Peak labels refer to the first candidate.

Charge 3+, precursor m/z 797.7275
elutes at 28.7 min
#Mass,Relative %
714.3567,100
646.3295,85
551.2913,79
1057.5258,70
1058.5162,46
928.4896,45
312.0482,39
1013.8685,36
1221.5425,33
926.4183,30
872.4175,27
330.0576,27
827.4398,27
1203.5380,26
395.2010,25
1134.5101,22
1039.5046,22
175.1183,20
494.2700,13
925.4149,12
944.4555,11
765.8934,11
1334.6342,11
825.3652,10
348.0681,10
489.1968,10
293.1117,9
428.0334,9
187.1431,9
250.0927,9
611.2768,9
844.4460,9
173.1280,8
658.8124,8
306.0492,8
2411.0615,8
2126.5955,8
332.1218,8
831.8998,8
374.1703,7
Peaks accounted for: y1 (175.1183); y3 (395.2010); y4 (494.2700); y5 (551.2913); y6 (714.3567); y7 (827.4398); y8 (928.4896); y9 (1057.5258); b5 (646.3295); b7 (872.4175); b9 (1134.5101); b10 (1221.5425); b10 2+ (611.2768); b11 (1334.6342); y9-H2O (1039.5046); b10-H2O (1203.5380); b11-H2O 2+ (658.8124); PEF internal (374.1703); DPEF internal (489.1968)
Best hit: FRQVDPEFDSIETLYGVGYR (prob. 0.99)
Modified residues: none
Molecular formula: C109H159N27O34
Theoretical neutral mass: 2390.1543 Da
Precursor mass error: +2.7 ppm
Explained intensity: 66%
Backbone bonds with an ion: 12 of 19
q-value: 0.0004
Protein match: Two-component response regulator chvI (chvI, A0A0H3C437)
Protein positions: 212-231
Organism: Caulobacter vibrioides
Measured neutral mass: 2390.161 Da
Order taken from the database: F1-D5, P6-E7, F8-D9, G18-Y19

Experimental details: Origin (species): Caulobacter vibrioides NA1000. Digestion enzyme: trypsin. Note that the data were acquired on Q Exactive with HCD fragmentation.